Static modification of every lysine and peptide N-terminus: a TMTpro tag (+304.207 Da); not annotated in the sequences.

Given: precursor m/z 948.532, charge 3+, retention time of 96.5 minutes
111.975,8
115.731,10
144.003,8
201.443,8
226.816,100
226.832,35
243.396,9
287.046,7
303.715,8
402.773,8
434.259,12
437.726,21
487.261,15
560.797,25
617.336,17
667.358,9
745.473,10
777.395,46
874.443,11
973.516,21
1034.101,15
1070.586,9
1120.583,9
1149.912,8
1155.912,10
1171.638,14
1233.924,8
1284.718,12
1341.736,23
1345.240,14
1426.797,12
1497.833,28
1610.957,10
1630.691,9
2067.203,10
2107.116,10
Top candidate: EVEDPVFLIAAAITAYNDRK
Certainty: 99%
Mods: only the fixed ones | Formula: C117[13C]14H209N27[15N]4O38 | Calculated mass: 2842.5726 Da | Matched intensity: 34% | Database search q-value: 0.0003 | Species: Bdellovibrio bacteriovorus | Precursor neutral mass: 2842.574 Da
Explained peaks:
111.975,8 <?>
115.731,10 <?>
144.003,8 <?>
201.443,8 <?>
226.816,100 <?>
226.832,35 <?>
243.396,9 <?>
287.046,7 <?>
303.715,8 <?>
402.773,8 <?>
434.259,12 <b1>
437.726,21 <?>
487.261,15 <?>
560.797,25 <?>
617.336,17 <?>
667.358,9 <?>
745.473,10 <?>
777.395,46 <b4>
874.443,11 <b5>
973.516,21 <b6>
1034.101,15 <y16²⁺>
1070.586,9 <y6>
1120.583,9 <b7>
1149.912,8 <?>
1155.912,10 <?>
1171.638,14 <y7>
1233.924,8 <?>
1284.718,12 <y8>
1341.736,23 <?>
1345.240,14 <?>
1426.797,12 <y10>
1497.833,28 <y11>
1610.957,10 <?>
1630.691,9 <?>
2067.203,10 <y16>
2107.116,10 <?>

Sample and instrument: The biological material was derived from Bdellovibrio bacteriovorus HD100. Sample conditions: strain: HD100 and K-12 MG1655; material: cell pellet; genotype: wild type; medium: Ca/HEPES buffer. Digestion was done with trypsin. The spectra were recorded on Orbitrap Fusion Lumos.